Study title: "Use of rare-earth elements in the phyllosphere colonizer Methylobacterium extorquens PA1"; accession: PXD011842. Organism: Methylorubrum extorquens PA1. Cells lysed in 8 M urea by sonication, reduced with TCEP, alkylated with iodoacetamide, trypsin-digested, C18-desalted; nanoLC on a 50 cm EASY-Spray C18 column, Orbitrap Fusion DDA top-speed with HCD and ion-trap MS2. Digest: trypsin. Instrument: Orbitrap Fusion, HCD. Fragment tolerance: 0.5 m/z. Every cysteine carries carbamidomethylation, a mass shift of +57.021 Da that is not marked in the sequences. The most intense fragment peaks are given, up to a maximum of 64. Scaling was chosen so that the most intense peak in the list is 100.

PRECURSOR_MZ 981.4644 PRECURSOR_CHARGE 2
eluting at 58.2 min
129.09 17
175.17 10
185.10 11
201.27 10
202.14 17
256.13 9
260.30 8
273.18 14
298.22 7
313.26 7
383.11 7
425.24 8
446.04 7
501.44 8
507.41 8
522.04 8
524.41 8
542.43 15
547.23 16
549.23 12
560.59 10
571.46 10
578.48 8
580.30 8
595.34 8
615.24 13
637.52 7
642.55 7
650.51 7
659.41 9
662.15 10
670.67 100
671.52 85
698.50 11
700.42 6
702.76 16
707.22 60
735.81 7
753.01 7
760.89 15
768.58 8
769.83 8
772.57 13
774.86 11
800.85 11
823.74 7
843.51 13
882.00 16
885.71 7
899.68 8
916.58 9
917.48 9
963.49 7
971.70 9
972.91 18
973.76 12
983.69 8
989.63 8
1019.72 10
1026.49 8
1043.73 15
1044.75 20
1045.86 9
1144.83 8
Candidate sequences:
1) AELEQIADSDEVREAMR (0.90)
Modified residues: none | Precursor mass error: -0.9 ppm | Explained intensity: 6% | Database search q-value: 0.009 | Measured neutral mass: 1960.914 Da
Interpreted peaks:
y1 175.17
y5 662.15
b2 201.27
b5 571.46
y10-H2O++ 595.34
b4-H2O 425.24